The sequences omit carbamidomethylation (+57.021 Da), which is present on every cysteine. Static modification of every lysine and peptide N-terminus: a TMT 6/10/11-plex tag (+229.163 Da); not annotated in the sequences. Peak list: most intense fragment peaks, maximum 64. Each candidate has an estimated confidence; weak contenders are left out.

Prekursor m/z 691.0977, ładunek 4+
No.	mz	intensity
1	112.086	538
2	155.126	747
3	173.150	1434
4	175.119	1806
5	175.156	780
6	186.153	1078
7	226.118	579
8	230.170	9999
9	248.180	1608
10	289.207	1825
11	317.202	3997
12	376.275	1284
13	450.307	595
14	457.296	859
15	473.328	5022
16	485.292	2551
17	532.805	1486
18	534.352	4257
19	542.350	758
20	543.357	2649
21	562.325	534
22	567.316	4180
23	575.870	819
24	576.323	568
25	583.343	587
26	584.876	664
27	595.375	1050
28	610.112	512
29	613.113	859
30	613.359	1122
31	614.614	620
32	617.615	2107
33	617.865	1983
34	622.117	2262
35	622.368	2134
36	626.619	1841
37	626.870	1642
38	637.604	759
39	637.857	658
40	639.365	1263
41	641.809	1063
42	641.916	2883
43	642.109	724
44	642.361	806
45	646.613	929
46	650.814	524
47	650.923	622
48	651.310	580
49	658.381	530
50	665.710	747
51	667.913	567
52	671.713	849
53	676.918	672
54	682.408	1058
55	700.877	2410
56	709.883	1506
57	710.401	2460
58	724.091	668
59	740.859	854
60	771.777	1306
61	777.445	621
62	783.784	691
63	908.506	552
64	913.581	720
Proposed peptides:
1) SPAPGAPTRS(+79.97)PS(+79.97)TPAKS(+79.97)PK 0.55
2) SPAPGAPTRS(+79.97)PST(+79.97)PAKS(+79.97)PK 0.40
Localization is not certain.
Taxon: Homo sapiens
Measured neutral mass: 2760.362 Da
Marked peaks under the best match: y1 (376.275) | y2 (473.328) | y6(2+) (583.343) | b1 (317.202) | b3 (485.292) | b5 (639.365) | b6 (710.401) | b8 (908.506) | b9(2+) (532.805) | y3-H3PO4 (542.350) | y4-H3PO4(2+) (450.307) | y6-H3PO4(2+) (534.352) | y7-H3PO4(2+) (584.876) | b10-H3PO4(2+) (567.316) | a1 (289.207) | a3 (457.296) | a6 (682.408) | internal APG (226.118) | imm. R-NH3 (112.086) | tag ion (230.170)

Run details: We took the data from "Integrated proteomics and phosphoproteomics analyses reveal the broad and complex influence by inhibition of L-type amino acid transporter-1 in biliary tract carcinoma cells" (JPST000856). Species sampled: Homo sapiens. Sample conditions: strain: HuCCT1; material: biliary tract cancer cells; extract: IMAC phosphopeptide enrichment. Cleaved with trypsin. The data come from Q Exactive.